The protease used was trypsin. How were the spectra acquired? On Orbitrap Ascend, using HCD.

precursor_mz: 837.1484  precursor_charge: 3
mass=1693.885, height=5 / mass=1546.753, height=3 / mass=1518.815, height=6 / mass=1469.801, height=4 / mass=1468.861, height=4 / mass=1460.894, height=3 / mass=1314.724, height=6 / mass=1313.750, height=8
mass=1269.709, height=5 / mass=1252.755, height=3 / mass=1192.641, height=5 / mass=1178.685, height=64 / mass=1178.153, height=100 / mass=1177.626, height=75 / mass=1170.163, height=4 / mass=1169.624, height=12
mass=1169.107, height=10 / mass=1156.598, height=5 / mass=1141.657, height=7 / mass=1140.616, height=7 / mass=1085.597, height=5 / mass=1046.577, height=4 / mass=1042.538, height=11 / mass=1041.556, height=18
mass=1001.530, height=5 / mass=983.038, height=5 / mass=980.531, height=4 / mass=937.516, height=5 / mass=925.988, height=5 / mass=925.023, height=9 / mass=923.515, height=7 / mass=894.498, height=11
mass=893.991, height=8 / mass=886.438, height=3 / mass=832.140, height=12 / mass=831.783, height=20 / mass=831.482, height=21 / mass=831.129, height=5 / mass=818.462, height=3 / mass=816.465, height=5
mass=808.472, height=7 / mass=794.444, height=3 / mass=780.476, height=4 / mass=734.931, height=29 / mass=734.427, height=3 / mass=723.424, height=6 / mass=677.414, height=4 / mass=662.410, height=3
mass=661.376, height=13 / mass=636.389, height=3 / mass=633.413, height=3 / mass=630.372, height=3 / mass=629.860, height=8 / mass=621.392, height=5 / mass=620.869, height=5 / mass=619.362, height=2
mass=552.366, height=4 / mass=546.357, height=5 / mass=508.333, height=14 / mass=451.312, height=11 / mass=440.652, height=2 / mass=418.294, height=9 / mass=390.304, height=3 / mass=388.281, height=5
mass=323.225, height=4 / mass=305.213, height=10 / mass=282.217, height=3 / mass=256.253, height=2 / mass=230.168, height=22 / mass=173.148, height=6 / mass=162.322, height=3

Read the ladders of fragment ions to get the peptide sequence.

A precursor at m/z 837.1484 with charge 3+ means a neutral mass of 2508.423 Da.

Starting from water plus a proton (19.018), the y series reads from the C-terminus:
y1 451.312: +432.294 = K(+304.21)
y2 508.333: +57.021 = G
y3 636.389: +128.056 = Q
y4 723.424: +87.035 = S
y6 894.498: +171.074 = a gap (could be G + N, in either order)
y7 1041.556: +147.058 = F
y8 1156.598: +115.042 = D
The last y ion falls 1352.83 short of MH+, which corresponds to a stretch of undetermined residues

From the N-terminus, the b series, with one proton (1.007) as its origin:
b1 418.294: +417.287 = L/I with the terminal +304.21
b2 546.357: +128.063 = Q
b3 661.376: +115.019 = D
b? 1468.861: +807.485 = a stretch of undetermined residues

The complement of y 1156.598 lies 692.46 from b 661.376: a stretch of undetermined residues

Result: [TMTpro]-LQD<692.46>DF<171.074>SQGK[TMTpro], incomplete where a mass is shown. Each L may be isoleucine.

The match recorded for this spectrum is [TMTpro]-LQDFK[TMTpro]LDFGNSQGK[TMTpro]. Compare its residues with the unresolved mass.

692.46 = FK[TMTpro]L (calculated 692.455)
171.074 = GN (calculated 171.064)
Peptide mass: 2508.416 Da (calculated).

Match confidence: 0.90
Ions assigned: 305.21 [tag ion], 390.30 [a1], 418.29 [b1], 451.31 [y1], 508.33 [y2], 546.36 [b2], 619.36 [y3-NH3], 620.87 [b5 2+], 636.39 [y3], 661.38 [b3], 677.41 [b6 2+], 723.42 [y4], 734.93 [b7 2+], 808.47 [b8 2+], 831.13 [p-H2O 3+], 831.48 [p-NH3 3+], 893.99 [b10 2+], 894.50 [y6], 925.02 [y11 2+], 937.52 [b11 2+], 1001.53 [b12 2+], 1041.56 [y7], 1046.58 [y13 2+], 1156.60 [y8], 1468.86 [b7]